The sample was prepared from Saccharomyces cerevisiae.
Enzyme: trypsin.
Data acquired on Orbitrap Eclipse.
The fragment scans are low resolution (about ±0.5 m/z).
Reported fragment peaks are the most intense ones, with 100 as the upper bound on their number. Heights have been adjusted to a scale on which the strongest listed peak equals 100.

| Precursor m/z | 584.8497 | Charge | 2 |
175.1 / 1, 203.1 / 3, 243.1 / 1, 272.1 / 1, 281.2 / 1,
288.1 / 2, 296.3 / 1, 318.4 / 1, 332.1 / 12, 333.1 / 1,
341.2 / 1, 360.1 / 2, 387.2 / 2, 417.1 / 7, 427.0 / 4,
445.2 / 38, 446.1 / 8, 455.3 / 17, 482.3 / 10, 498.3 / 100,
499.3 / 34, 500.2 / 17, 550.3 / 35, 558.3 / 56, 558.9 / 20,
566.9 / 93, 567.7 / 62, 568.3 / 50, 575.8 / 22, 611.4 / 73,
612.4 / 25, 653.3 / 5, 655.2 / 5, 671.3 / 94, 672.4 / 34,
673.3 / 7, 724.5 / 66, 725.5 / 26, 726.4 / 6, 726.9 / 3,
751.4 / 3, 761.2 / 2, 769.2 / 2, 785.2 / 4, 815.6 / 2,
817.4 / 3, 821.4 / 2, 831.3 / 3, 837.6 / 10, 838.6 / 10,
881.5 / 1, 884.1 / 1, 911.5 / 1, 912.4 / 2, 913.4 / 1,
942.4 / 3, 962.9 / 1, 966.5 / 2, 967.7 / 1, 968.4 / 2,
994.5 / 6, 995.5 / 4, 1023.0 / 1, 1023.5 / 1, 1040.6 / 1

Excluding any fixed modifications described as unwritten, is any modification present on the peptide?
No modification to report.

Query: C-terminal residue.
Arginine, symbol R.

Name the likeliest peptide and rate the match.
SDEILIPLIR
ID confidence: 0.99

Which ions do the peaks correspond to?
203.1 -> b2, 288.1 -> y2, 332.1 -> b3, 417.1 -> a4, 445.2 -> b4, 446.1 -> b4 M+1, 498.3 -> y4, 499.3 -> y4 M+1, 558.3 -> b5, 575.8 -> precursor-H2O^2+, 611.4 -> y5, 612.4 -> y5 M+1, 653.3 -> b6-H2O, 671.3 -> b6, 672.4 -> b6 M+1, 724.5 -> y6, 725.5 -> y6 M+1, 837.6 -> y7, 881.5 -> b8, 994.5 -> b9, 995.5 -> b9 M+1

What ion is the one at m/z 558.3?
m/z 558.3 = b5; the first 5 residues (SDEIL), charge 1+.

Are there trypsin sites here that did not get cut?
Zero missed sites.